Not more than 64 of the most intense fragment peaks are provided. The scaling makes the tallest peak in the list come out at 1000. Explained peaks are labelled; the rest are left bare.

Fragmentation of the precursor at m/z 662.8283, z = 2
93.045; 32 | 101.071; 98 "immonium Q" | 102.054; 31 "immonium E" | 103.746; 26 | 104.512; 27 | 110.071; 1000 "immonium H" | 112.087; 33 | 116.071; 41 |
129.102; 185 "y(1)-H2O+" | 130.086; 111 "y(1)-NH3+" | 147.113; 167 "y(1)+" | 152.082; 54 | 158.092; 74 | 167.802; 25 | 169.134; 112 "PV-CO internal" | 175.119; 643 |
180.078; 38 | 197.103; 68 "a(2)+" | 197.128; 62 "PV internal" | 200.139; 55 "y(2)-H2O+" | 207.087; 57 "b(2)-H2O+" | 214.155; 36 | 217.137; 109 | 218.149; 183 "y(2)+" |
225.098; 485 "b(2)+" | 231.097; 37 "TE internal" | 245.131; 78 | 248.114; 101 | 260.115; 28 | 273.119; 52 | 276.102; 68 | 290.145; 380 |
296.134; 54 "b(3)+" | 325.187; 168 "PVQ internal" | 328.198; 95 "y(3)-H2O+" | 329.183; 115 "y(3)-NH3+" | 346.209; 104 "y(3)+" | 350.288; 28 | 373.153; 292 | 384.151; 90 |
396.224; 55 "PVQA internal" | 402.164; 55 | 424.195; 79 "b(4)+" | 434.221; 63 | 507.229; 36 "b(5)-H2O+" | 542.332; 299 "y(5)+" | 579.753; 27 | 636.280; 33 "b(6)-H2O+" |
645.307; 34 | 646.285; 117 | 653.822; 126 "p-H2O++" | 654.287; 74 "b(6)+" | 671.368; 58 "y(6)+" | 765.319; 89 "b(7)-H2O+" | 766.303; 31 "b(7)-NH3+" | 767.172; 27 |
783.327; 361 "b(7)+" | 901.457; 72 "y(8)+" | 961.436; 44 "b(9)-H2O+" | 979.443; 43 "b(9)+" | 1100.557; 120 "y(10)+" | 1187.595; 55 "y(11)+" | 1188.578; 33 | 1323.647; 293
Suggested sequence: HSAQTEEPVQAK
Certainty: 99%
Other contenders: none in contention
Chemical formula: C55H89N17O21 | Precursor error: +0.1 ppm | Intensity explained: 62% | From protein: Pericentriolar material 1 protein (Pcm1, Q9R0L6) | Protein positions: 1331-1342 | Residues the ladder does not order: T5-E6, P8-V9

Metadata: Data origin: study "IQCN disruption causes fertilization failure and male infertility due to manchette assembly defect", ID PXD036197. Taxonomy: Mus musculus. Sample details: strain: C57BL/6J; material: testis; time: 8 weeks of age; extract: calmodulin immunoprecipitation eluate. Peptides were produced with trypsin as the protease. The peptides were measured on Q Exactive HF. The software merged each recognised isotope cluster into one peak at charge 1.